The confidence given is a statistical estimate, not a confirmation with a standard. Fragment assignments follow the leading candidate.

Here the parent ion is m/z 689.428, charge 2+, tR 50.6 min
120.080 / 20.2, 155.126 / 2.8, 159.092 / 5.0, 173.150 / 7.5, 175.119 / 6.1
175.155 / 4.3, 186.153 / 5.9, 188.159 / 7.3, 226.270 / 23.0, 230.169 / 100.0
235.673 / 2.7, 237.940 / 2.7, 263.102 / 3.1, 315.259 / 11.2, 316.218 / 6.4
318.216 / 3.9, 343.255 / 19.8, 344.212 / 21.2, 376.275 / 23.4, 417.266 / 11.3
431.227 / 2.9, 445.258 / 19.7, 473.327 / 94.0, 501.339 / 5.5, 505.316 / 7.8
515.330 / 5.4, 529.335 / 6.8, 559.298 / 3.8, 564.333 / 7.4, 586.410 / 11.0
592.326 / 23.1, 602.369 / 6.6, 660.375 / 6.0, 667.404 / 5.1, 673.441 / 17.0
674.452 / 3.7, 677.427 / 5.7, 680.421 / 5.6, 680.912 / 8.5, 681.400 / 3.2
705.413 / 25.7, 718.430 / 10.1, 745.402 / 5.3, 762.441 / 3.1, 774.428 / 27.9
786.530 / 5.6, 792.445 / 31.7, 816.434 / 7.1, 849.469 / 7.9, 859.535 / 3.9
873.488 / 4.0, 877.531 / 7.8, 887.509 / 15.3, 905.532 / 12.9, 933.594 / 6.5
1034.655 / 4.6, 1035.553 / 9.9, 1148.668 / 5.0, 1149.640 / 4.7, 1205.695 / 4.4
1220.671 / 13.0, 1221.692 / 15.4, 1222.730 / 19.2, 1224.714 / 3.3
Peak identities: 376.275 y1 | 473.327 y2 | 586.410 y3 | 933.594 y6 | 445.258 b2 | 792.445 b5 | 905.532 b6 | 774.428 b5-H2O | 887.509 b6-H2O | 417.266 a2 | 877.531 a6 | 680.421 precursor-H2O++ | 680.912 precursor-NH3++ | 230.169 cleaved tag
Rank 1: [TMT6plex]-SQALYIPK[TMT6plex]
Assignment confidence: 0.85
Mods: a TMT 6/10/11-plex tag on the N-terminus and a TMT 6/10/11-plex tag on K8; Monoisotopic mass: 1376.8433 Da; Protein's organism: Homo sapiens; Order not fixed by the main ion series: S1-Q2, A3-Y5

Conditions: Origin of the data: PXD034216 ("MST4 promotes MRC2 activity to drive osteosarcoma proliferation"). Organism(s): Homo sapiens. Sample conditions: strain: SaOS-2; material: osteosarcoma cells; tmt mix: MST4 overexpression and empty vector control, three replicates each. The digesting enzyme was trypsin. The mass spectrometer used was Orbitrap Fusion, with HCD as the fragmentation method.